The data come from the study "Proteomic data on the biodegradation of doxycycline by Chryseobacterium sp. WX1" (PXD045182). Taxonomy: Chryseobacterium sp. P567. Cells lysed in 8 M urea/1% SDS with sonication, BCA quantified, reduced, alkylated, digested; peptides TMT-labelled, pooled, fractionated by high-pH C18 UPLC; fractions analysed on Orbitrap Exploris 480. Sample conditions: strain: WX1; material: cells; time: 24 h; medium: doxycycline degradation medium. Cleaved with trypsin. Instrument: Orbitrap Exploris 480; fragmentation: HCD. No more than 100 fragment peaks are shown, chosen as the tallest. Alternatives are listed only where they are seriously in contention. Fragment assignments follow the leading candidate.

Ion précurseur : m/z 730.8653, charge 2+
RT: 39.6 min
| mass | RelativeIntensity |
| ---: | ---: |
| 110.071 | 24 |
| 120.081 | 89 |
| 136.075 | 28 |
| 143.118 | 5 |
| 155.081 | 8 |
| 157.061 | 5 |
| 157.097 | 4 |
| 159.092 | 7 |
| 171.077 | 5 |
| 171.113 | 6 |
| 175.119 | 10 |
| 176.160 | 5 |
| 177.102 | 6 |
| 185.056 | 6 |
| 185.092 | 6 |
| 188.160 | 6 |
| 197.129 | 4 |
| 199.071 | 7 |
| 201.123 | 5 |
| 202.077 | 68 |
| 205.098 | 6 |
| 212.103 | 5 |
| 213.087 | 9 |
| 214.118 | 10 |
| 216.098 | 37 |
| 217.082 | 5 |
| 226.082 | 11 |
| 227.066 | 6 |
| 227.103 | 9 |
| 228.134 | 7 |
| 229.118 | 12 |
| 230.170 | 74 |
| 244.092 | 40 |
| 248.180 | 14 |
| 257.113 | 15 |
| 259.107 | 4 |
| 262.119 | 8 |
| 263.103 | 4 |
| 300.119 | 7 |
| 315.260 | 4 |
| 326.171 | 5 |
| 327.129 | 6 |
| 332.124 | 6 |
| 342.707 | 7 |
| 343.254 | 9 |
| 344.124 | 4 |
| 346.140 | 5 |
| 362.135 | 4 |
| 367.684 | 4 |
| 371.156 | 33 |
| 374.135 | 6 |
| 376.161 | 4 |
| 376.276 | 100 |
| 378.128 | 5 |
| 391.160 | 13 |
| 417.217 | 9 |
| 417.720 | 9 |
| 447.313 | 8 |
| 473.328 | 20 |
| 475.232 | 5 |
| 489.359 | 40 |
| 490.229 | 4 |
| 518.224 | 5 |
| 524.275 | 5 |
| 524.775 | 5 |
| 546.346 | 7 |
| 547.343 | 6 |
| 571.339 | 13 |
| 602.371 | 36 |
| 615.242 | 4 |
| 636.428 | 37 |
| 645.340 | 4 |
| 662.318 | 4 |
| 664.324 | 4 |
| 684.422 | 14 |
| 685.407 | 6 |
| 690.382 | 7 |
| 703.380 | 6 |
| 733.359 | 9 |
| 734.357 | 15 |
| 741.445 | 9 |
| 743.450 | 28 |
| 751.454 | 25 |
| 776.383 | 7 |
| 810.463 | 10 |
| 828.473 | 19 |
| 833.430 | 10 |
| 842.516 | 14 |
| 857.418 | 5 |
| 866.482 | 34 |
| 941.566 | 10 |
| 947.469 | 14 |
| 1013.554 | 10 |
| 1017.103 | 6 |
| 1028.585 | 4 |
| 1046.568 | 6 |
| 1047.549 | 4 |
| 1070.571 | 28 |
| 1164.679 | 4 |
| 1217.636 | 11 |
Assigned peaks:
- 120.081: immonium F
- 216.098: a(2)
- 226.082: b(2)-H2O
- 227.066: b(2)-NH3
- 230.170: whole tag
- 244.092: b(2)
- 374.135: b(3)-NH3
- 376.276: y(1)
- 378.128: internal FDD
- 391.160: b(3)
- 489.359: y(2)
- 636.428: y(3)
- 751.454: y(4)
- 866.482: y(5)
- 1013.554: y(6)
- 1070.571: y(7)
- 1217.636: y(8)
Possible identities: {"NEFGFDDFLK(+229.16)": "confident, 99%"}
Modified residues: a TMT 6/10/11-plex tag on K10; Bonds covered: 8 of 9; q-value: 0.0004; Order not fixed by the main ion series: N1-E2